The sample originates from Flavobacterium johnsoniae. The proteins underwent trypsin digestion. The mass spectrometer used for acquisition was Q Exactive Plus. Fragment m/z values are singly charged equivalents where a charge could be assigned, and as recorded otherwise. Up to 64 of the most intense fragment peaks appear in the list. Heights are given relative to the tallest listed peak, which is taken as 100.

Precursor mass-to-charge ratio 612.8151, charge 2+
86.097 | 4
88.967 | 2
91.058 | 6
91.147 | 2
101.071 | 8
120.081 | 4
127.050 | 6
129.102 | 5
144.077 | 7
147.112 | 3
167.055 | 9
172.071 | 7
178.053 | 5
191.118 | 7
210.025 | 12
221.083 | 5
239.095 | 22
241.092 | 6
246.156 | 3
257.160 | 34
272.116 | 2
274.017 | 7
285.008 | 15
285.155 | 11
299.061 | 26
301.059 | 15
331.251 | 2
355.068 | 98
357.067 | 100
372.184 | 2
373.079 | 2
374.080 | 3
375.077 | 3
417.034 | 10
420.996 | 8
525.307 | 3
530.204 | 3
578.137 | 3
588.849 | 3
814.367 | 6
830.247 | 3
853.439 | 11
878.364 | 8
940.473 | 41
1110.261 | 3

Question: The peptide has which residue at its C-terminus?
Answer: K = lysine.

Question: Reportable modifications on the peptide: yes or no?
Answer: Yes, it is modified: carbamidomethylation on the N-terminus.

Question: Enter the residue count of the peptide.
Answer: A total of 11 residues.

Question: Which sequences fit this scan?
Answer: {"[Carbamidomethyl]-NLSAAADSYKK": "probable"}

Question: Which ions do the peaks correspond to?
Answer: L/I immonium (86.097); y1-18 (129.102); a1 (144.077); y1 (147.112); b1 (172.071); a2 (257.160); b2 (285.155); b3 (372.184); y4 (525.307); y8 (853.439); y9 (940.473)

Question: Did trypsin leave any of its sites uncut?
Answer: Cleavage did not occur after K10; the total is 1.

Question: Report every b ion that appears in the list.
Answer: b1, b2 and b3.

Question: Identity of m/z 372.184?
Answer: m/z: 372.184 | Ion: b3 | Description: the first 3 residues (NLS), charge 1+